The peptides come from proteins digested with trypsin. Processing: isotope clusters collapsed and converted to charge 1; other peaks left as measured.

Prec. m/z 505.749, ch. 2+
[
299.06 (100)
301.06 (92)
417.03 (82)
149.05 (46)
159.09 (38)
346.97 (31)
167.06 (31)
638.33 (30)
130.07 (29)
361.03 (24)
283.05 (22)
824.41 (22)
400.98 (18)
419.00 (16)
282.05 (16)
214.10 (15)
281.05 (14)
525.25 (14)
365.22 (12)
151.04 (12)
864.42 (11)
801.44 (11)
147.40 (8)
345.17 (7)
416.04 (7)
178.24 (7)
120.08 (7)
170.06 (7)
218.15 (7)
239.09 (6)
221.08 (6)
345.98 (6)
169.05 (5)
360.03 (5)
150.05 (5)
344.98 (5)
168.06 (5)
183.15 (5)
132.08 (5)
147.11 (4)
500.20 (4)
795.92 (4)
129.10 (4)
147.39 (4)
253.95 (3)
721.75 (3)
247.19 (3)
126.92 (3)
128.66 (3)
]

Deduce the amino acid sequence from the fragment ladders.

Precursor at m/z 505.749 and 2+, hence neutral mass 1009.483 Da.

y ladder, starting at 19.018 for water plus a proton, read from the C-terminus:
y1 147.11: +128.09 = K
y2 218.15: +71.04 = A
y3 365.22: +147.07 = F
y4 525.25: +160.03 = C(+57.02)
y5 638.33: +113.08 = L/I
y6 824.41: +186.08 = W
The gap from the last y ion to the whole peptide (MH+) is 186.08, which corresponds to W

WWLC(cam)FAK matches; calculated mass 1009.484 Da. The masses do not tell L from I, so that choice is not read from the ladders.

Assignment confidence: 99%
Peak assignments:
y1	147.11
y2	218.15
y3	365.22
y4	525.25
y5	638.33
y6	824.41
y1-H2O	129.10
a2	345.17
F immonium	120.08
W immonium	159.09